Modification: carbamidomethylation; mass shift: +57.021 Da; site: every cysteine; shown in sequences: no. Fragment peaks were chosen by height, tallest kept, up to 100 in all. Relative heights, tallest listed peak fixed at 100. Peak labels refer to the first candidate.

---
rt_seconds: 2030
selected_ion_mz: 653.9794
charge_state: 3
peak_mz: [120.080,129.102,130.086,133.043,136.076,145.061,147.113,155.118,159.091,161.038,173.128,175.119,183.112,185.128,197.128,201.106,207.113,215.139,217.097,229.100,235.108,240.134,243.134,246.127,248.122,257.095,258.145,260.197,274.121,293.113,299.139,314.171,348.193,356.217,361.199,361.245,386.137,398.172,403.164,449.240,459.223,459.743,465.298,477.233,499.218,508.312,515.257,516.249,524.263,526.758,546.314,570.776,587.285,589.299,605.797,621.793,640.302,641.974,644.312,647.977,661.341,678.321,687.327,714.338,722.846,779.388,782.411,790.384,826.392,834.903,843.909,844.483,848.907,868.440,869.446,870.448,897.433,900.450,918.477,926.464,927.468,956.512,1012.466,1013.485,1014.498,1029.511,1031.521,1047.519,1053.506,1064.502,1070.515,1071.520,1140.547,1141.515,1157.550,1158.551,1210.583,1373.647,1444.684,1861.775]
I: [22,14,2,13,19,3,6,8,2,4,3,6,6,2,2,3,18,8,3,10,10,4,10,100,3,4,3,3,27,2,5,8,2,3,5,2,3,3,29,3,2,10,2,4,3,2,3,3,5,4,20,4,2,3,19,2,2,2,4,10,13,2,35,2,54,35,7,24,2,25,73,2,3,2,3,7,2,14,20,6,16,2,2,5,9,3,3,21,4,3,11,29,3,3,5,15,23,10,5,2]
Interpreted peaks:
175.119: y1
361.199: y2
546.314: y4
661.341: y5
790.384: y6
918.477: y7
459.743: y7 2+
1047.519: y8
524.263: y8 2+
1210.583: y9
605.797: y9 2+
1373.647: y10
687.327: y10 2+
1444.684: y11
722.846: y11 2+
779.388: y12 2+
843.909: y13 2+
900.450: y14 2+
274.121: b2
403.164: b3
516.249: b4
587.285: b5
644.312: y5-NH3
1029.511: y8-H2O
515.257: y8-H2O 2+
678.321: y10-H2O 2+
714.338: y11-NH3 2+
834.903: y13-H2O 2+
133.043: a1
246.127: a2
647.977: precursor-H2O 3+
185.128: internal LA
207.113: internal AY-CO
215.139: internal LE-CO
235.108: internal AY
240.134: internal EK-H2O
243.134: internal LE
258.145: internal EK
293.113: internal YE
314.171: internal ELA
348.193: internal LAY
356.217: internal LEL
398.172: internal AYY
477.233: internal ELAY
136.076: imm. Y
159.091: imm. W
Sequence: CLELAYYEKEDGKWR
Chance of being right: 0.99
Modified residues: only the fixed ones; Elemental formula: C88H130N22O27S; Precursor error: -1.7 ppm; Cleavages seen: 13 of 14; Neutral mass: 1958.916 Da; Residues whose order the peaks leave open: G12-K13

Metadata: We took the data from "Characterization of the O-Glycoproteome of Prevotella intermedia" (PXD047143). Source species: Prevotella intermedia ATCC 25611 = DSM 20706. Recorded for this sample: strain: ATCC 25611. Proteolytic enzyme: trypsin. The instrument in this experiment was Orbitrap Fusion Lumos.